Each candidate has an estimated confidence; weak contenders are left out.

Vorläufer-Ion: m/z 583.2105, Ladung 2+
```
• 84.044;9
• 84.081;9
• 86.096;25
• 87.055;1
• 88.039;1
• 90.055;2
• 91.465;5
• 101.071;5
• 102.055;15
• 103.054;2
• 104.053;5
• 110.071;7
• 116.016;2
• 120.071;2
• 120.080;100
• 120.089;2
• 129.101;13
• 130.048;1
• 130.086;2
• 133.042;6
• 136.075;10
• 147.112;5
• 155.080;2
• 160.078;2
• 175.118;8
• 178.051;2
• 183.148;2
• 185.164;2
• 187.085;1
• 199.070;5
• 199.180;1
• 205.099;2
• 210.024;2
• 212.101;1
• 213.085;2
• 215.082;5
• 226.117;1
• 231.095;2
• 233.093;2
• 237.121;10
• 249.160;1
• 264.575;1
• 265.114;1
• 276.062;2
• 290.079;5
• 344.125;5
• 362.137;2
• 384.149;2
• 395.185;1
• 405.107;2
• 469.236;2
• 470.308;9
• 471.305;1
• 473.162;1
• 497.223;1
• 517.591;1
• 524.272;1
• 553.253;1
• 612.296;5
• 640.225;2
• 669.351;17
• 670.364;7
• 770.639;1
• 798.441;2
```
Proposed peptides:
1) MTEYDC(cam)EFA (0.65)
Neutral mass: 1164.406 Da
Explained peaks: 84.04 Imm-E-H2O, 88.04 Imm-D, 90.06 y1, 102.06 Imm-E, 104.05 Imm-M, 120.08 Imm-F, 133.04 Imm-C(cam), 136.08 Imm-Y, 205.10 a2, 213.09 internal TE-H2O, 215.08 b2-H2O, 231.10 internal TE, 233.09 b2, 237.12 y2, 276.06 internal DC(cam), 290.08 internal C(cam)E, 344.13 b3-H2O, 362.14 b3, 405.11 internal DC(cam)E, 640.23 b5

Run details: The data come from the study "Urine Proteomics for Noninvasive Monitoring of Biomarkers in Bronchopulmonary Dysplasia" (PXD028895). Sample from Homo sapiens. Conditions of this sample: material: urine; time: within 72 hours of birth; extract: MStern Blotting tryptic digest. Proteolytic enzyme: trypsin. Tandem mass spectra were obtained on Q Exactive by means of HCD fragmentation.